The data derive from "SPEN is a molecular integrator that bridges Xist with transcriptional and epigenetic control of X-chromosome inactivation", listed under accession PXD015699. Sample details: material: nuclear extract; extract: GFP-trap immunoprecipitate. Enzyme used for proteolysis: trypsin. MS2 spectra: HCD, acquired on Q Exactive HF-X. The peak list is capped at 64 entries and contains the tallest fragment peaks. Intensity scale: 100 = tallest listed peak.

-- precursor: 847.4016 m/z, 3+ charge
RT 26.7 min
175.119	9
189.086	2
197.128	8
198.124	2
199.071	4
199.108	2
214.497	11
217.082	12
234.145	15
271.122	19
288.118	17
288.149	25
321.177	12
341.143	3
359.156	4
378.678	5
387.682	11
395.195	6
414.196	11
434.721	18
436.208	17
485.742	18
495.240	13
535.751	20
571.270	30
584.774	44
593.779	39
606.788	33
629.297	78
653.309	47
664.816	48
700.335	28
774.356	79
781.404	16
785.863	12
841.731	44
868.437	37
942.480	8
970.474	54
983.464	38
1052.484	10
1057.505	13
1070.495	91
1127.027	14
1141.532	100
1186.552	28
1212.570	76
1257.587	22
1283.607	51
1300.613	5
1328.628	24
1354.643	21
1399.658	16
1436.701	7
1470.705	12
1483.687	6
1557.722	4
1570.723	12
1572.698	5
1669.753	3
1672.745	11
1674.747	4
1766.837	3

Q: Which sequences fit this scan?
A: MRPSSNTPVSEAAAASDSKGTSSSSK
Match confidence: confident, 99%

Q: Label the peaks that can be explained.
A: 234.145 -> y2, 321.177 -> y3, 495.240 -> y5, 653.309 -> y7, 781.404 -> y8, 868.437 -> y9, 434.721 -> y9²⁺, 983.464 -> y10, 1070.495 -> y11, 535.751 -> y11²⁺, 1141.532 -> y12, 571.270 -> y12²⁺, 1212.570 -> y13, 606.788 -> y13²⁺, 1283.607 -> y14, 1354.643 -> y15, 1483.687 -> y16, 1570.723 -> y17, 785.863 -> y17²⁺, 1766.837 -> y19, 1127.027 -> y24²⁺, 288.149 -> b2, 774.356 -> b7, 387.682 -> b7²⁺, 436.208 -> b8²⁺, 970.474 -> b9, 485.742 -> b9²⁺, 1057.505 -> b10, 1186.552 -> b11, 593.779 -> b11²⁺, 1257.587 -> b12, 629.297 -> b12²⁺, 1328.628 -> b13, 664.816 -> b13²⁺, 1399.658 -> b14, 700.335 -> b14²⁺, 1470.705 -> b15, 1557.722 -> b16, 1672.745 -> b17, 1052.484 -> y11-H2O, 271.122 -> b2-NH3, 378.678 -> b7-H2O²⁺, 584.774 -> b11-H2O²⁺, 942.480 -> a9, 841.731 -> precursor-NH3³⁺, 189.086 -> internal-TS, 197.128 -> internal-PV, 199.071 -> internal-SE-H2O, 199.108 -> internal-TP, 217.082 -> internal-SE, 288.118 -> internal-SEA, 359.156 -> internal-SEAA

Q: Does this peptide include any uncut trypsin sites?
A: The number of missed sites is 1: after K19.

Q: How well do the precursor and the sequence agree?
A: m/z (calc) = 847.4013; error = +0.4 ppm.

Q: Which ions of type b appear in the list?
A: b2, b7, b8, b9, b10, b11, b12, b13, b14, b15, b16 and b17.

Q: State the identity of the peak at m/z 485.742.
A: Ion: b9²⁺. m/z: 485.742. Corresponds to the first 9 residues (MRPSSNTPV), charge 2+.